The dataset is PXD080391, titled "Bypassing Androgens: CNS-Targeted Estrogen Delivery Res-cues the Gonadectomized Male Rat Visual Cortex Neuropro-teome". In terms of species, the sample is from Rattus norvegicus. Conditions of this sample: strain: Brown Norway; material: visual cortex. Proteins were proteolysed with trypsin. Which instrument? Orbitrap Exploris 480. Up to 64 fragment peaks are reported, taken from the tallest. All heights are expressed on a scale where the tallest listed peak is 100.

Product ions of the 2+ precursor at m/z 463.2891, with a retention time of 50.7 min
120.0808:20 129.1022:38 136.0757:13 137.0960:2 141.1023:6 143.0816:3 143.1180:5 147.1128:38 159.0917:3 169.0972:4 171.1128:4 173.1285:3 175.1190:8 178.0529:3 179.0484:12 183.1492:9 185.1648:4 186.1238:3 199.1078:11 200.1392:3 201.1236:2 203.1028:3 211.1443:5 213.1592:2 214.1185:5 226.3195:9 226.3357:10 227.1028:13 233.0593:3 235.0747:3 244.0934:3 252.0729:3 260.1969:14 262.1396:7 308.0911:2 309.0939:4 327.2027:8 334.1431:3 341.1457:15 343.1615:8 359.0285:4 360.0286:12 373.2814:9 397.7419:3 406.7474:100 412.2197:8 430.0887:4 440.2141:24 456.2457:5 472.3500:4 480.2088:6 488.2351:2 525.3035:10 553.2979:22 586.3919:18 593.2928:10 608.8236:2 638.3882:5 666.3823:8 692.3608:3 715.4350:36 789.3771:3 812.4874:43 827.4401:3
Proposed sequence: LPENVLLK (prob. 0.99)
PTMs: none | Formula: C43H76N10O12 | Mass error: -0.8 ppm | Explained intensity: 70% | Backbone bonds with an ion: 7 of 7 | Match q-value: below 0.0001 | Source protein: Geranylgeranyl transferase type-2 subunit alpha (Rabggta, Q08602)
Peak assignments: y1+ = 147.1128 | y2+ = 260.1969 | y3+ = 373.2814 | y4+ = 472.3500 | y5+ = 586.3919 | y6+ = 715.4350 | y7+ = 812.4874 | y7++ = 406.7474 | b2+ = 211.1443 | b5+ = 553.2979 | b6+ = 666.3823 | y1-H2O+ = 129.1022 | y7-H2O++ = 397.7419 | a2+ = 183.1492 | a5+ = 525.3035 | a6+ = 638.3882 | int VL-CO = 185.1648 | int NV-CO = 186.1238 | int PE-CO = 199.1078 | int VL = 213.1592 | int NV = 214.1185 | int PE = 227.1028 | int EN = 244.0934 | int NVL = 327.2027 | int PEN = 341.1457 | int ENV = 343.1615 | int PENV = 440.2141 | int ENVL = 456.2457